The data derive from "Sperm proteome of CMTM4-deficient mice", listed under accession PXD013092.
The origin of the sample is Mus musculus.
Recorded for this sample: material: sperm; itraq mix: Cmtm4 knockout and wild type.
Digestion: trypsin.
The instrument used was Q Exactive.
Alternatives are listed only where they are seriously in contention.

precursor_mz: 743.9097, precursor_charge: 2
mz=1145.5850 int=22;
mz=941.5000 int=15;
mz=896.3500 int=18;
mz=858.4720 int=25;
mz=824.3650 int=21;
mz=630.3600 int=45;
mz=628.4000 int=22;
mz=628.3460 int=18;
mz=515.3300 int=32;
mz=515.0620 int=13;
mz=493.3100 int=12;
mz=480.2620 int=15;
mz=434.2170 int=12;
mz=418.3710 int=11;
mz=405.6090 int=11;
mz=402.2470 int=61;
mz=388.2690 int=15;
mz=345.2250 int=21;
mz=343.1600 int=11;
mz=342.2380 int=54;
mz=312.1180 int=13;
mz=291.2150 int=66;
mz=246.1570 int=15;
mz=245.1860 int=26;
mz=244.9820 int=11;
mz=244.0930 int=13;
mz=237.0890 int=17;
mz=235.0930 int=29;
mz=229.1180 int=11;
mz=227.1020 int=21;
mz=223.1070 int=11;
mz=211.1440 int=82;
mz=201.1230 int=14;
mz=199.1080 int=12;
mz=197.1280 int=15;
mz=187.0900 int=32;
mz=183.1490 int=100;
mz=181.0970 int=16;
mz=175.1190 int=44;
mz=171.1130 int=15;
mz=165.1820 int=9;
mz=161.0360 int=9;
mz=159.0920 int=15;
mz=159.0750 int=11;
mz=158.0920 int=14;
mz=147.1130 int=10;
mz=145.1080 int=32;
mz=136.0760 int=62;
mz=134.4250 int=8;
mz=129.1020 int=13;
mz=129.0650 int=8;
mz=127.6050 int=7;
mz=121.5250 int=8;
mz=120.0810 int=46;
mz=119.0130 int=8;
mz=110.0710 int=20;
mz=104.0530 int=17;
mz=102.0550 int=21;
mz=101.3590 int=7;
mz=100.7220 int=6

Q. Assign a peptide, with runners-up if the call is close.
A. [iTRAQ4plex]-TVGIDDLTGEPLI
Estimated confidence: 99%

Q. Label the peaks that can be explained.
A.
| m/z | ion |
|---|---|
| 102.06 | imm(E) |
| 145.11 | cleaved tag |
| 245.19 | y2 |
| 246.16 | b1 |
| 342.24 | y3 |
| 345.23 | b2 |
| 402.25 | b3 |
| 515.33 | b4 |
| 630.36 | b5 |
| 858.47 | b7 |
| 941.50 | b8-H2O |
| 1145.59 | b10 |

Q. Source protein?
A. GTP:AMP phosphotransferase AK3, mitochondrial (Ak3, Q9WTP7), residues 147 to 159.

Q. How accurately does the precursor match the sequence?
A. Theoretical m/z 743.9097; mass error 0.0 ppm.

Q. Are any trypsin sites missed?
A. No, none.

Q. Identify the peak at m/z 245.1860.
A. mz=245.1860; ion=y2; description=the last 2 residues (LI), charge 1+